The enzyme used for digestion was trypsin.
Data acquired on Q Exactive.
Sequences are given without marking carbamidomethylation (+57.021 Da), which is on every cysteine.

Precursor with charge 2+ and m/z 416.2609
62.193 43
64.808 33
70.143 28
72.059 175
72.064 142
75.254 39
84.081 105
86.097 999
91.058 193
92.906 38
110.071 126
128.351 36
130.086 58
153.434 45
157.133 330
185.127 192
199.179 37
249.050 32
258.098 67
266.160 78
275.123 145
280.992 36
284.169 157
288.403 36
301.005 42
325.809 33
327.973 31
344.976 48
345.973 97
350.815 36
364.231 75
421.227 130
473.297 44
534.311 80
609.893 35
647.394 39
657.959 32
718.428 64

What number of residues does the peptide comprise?
7 residues long.

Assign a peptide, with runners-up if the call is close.
LALIHHK 99%

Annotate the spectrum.
84.081 immonium K-NH3
86.097 immonium L/I
110.071 immonium H
130.086 y1-NH3
157.133 a2
185.127 b2
266.160 y2-H2O
275.123 int HH
284.169 y2
364.231 int LIH
421.227 y3
534.311 y4
647.394 y5
718.428 y6